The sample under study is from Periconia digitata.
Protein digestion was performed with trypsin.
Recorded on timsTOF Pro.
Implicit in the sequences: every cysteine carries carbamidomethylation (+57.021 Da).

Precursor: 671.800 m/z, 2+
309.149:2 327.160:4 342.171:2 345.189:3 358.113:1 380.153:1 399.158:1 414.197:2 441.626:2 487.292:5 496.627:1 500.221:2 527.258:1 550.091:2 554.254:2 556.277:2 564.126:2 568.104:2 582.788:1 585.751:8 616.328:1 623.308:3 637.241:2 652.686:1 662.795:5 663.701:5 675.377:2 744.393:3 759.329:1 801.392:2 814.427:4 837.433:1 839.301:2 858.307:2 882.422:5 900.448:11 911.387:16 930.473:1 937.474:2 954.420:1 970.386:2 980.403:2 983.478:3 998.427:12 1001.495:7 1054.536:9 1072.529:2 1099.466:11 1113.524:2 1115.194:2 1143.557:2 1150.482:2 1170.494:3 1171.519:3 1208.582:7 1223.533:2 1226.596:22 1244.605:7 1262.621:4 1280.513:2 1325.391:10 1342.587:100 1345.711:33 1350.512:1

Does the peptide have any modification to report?
Yes. On the peptide: phosphorylation on S6.

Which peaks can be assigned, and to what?
y5	487.29
y6 +E	616.33
y8 +AG	744.39
y9 +S(+79.97)	911.39
y10 +S	998.43
y11 +T	1099.47
y12 +A	1170.49
y12²⁺	585.75
y10-H3PO4	900.45
y10-H2O	980.40
y11-H3PO4	1001.50
y12-H3PO4	1072.53
y13-H3PO4	1143.56
y13-H2O	1223.53
b4-H2O	327.16
b5-H2O	414.20
b13-H2O	1150.48
precursor-H2O²⁺	662.80
precursor	1342.59

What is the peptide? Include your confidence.
TAATSS(+79.97)AGEAAAVR
Confidence: strong

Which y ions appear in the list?
y5, y6, y8, y9, y10, y11 and y12.

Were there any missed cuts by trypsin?
Missed cleavages: none.

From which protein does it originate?
Copper transport protein (PDIGIT_LOCUS8110, A0A9W4UFH1), residues 125 to 138.

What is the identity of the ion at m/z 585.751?
m/z 585.751 is assigned as y12²⁺, that is, the last 12 residues (ATSSAGEAAAVR), charge 2+.